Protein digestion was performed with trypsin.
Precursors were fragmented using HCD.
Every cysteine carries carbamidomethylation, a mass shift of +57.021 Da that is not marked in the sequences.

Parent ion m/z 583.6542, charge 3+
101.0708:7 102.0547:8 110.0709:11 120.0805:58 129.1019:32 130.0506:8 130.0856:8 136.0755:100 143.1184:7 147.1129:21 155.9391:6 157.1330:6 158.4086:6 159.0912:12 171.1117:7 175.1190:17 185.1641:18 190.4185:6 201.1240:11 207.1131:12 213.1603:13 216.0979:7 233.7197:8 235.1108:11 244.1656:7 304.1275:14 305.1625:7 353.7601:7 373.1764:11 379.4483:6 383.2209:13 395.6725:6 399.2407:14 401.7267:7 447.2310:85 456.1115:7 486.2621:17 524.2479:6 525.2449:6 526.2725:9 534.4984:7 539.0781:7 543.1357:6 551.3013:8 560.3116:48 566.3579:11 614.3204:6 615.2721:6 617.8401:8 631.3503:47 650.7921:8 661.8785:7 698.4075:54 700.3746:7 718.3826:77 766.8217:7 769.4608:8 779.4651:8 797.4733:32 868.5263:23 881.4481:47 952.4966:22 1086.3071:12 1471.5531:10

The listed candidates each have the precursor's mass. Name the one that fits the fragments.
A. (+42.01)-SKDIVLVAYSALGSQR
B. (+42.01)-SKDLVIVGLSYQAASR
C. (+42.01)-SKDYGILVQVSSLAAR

(+42.01)-SKDIVLVAYSALGSQR, choice A.

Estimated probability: 0.99
Ions assigned: y1 (175.1190) | y4 (447.2310) | y5 (560.3116) | y6 (631.3503) | y7 (718.3826) | y8 (881.4481) | y9 (952.4966) | y10^2+ (526.2725) | b1 (130.0506) | b3 (373.1764) | b4 (486.2621) | b6 (698.4075) | b7 (797.4733) | b7^2+ (399.2407) | b8 (868.5263) | y6-17 (614.3204) | y7-18 (700.3746) | b7-18 (779.4651) | b10-17^2+ (551.3013) | a1 (102.0547) | int. VA-28 (143.1184) | int. VA (171.1117) | int. IV-28 (185.1641) | int. IV (213.1603) | int. SQ (216.0979) | Q immonium (101.0708) | Y immonium (136.0755)